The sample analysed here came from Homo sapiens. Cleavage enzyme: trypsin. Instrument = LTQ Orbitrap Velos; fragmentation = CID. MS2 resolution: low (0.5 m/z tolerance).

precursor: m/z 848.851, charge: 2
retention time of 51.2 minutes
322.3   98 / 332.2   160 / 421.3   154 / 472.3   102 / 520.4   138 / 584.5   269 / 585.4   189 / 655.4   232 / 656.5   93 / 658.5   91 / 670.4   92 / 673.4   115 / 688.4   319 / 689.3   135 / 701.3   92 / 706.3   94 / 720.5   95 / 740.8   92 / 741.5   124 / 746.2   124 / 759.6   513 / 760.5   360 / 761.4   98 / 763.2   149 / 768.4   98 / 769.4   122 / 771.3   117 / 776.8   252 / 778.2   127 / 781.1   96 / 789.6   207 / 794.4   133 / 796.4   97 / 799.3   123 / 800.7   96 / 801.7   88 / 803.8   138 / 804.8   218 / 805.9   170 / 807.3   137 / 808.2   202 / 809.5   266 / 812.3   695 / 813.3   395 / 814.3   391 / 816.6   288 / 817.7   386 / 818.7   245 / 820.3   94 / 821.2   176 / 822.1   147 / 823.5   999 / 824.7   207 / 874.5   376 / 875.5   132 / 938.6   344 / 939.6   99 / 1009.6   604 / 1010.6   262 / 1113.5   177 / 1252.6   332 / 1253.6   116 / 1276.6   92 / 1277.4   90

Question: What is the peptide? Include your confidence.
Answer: SEDIY(ph)ADPAAYVM(ox)R
Estimated confidence: confident, 99%
Also possible: none close

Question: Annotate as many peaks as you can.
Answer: 322.3 is y2, 421.3 is y3, 584.5 is y4, 655.4 is y5, 823.5 is y7, 938.6 is y8, 1009.6 is y9, 1252.6 is y10, 332.2 is b3, 688.4 is b5, 759.6 is b6, 874.5 is b7, 1113.5 is b10, 1276.6 is b11, 670.4 is b5-H2O, 656.5 is y5 M+1, 689.3 is b5 M+1, 824.7 is y7 M+1, 875.5 is b7 M+1, 939.6 is y8 M+1, 1010.6 is y9 M+1, 1253.6 is y10 M+1

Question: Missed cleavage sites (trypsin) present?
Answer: No.

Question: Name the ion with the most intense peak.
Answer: m/z 823.5 is due to y7, that is, the last 7 residues (PAAYVMR), charge 1+.